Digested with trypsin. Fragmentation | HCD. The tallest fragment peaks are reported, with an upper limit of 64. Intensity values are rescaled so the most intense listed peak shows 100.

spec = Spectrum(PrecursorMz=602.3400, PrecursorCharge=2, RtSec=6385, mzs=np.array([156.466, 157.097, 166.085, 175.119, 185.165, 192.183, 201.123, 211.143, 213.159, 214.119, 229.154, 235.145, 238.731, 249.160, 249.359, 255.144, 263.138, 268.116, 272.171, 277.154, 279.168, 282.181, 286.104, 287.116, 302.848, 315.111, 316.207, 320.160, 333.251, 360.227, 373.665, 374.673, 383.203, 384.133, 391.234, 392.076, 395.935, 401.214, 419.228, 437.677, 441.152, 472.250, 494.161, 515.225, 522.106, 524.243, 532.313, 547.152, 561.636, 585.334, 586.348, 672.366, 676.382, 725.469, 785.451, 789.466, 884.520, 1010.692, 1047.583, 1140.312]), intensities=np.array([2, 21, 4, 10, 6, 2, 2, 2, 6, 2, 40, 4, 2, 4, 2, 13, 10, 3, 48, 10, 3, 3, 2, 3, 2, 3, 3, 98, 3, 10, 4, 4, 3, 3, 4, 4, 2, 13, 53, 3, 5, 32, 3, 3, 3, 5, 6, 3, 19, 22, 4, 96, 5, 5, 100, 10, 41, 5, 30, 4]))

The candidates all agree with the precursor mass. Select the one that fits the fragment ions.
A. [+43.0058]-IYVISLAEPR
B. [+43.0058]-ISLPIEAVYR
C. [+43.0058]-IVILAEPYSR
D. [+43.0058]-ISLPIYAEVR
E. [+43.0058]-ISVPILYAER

Option A. Match counts for b and y ions: 13 for A, 3 for B, 3 for C, 3 for D and 3 for E.

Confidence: 99%
Matched peaks: b1 157.097; y1 175.119; int. VI-CO 185.165; int. IS 201.123; int. VI 213.159; int. YV-CO 235.145; y2-NH3 255.144; int. YV 263.138; y2 272.171; b2 320.160; y3-H2O 383.203; a3 391.234; y3 401.214; b3 419.228; y4 472.250; b4 532.313; y5 585.334; y6 672.366; y7 785.451; y8 884.520; y9 1047.583